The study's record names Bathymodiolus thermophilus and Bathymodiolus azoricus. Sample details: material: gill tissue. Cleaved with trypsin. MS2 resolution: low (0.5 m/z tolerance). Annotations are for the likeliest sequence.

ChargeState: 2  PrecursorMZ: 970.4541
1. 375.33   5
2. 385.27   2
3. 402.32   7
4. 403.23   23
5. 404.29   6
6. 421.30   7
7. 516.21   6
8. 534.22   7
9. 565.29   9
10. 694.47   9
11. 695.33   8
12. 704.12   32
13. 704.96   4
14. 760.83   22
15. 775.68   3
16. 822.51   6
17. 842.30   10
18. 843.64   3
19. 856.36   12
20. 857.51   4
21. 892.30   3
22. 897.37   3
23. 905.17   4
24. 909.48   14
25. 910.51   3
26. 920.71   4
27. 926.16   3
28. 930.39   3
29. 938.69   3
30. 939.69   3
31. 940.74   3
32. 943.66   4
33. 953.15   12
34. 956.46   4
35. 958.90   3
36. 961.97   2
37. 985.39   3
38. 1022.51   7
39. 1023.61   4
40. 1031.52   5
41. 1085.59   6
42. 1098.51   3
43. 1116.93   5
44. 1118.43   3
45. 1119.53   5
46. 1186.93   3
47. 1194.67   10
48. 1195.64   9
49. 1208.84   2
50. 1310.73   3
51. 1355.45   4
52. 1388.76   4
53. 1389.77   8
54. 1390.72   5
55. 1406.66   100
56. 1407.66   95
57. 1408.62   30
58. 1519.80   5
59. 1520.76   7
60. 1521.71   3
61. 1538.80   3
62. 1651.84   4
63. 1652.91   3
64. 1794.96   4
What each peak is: 1406.66: y12+ | 1407.66: y12+ 13C | 704.12: y12++ | 403.23: b3-H2O+ | 760.83: y13++ | 909.48: y7+ | 1194.67: y10+ | 842.30: y14++ | 565.29: y4+ | 1195.64: y10+ 13C | 694.47: y5+ | 1389.77: y12-NH3+ | 534.22: b4+ | 421.30: b3+ | 1520.76: b13-H2O+ | 1022.51: y8+ | 402.32: y3+ | 516.21: b4-H2O+ | 822.51: y6+ | 1390.72: y12-NH3+ 13C | 1119.53: y9-H2O+ | 1519.80: y13+ | 1031.52: b9+ | 1651.84: b14+ | 1388.76: y12-H2O+ | 1023.61: y8+ 13C | 910.51: y7+ 13C | 1652.91: b14+ 13C | 1118.43: b10+ | 1538.80: b13+ | 385.27: y3-NH3+
Candidate sequences:
1) EQYLPDGDLSQEYINR, 99%
Modified residues: none
Monoisotopic mass: 1938.8959 Da
Intensity explained: 73%
Bond coverage: 11 of 15
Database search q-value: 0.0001
Measured neutral mass: 1938.894 Da
Residues whose order the peaks leave open: E1-Q2, P5-D6, G7-D8, N15-R16